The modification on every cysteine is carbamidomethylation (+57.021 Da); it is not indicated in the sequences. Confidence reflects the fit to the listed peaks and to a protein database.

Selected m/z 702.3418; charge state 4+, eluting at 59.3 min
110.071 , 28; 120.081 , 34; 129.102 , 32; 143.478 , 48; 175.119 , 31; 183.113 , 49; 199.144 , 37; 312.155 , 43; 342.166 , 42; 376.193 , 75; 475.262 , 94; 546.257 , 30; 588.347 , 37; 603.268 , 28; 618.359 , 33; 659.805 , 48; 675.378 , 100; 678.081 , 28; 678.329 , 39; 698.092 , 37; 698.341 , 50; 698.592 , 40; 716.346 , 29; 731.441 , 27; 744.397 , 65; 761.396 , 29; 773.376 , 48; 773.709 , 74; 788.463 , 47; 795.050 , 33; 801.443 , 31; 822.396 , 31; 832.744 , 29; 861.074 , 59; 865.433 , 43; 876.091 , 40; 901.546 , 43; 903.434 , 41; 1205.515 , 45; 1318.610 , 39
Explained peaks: 120.08: Imm-F, 175.12: y1, 199.14: a2, 342.17: b3, 546.26: b5, 678.33: y17(3+), 744.40: y12(2+), 773.38: y20(3+), 773.71: y20(3+) 13C, 822.40: y21(3+)
Leading candidate: (+26.02)-LSDFGLDDDSDLPEFNRFPPATRR
Reliability: 40%
Observed mass: 2805.338 Da

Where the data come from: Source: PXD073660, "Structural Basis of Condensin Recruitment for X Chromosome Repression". The sample originates from Caenorhabditis elegans. Experimental condition: treatment: BS3 cross-linking; dose: 0.5 mM BS3; extract: in-gel trypsin digest of cross-linked bands. The digesting enzyme was trypsin. Mass spectrometer used: Orbitrap Ascend.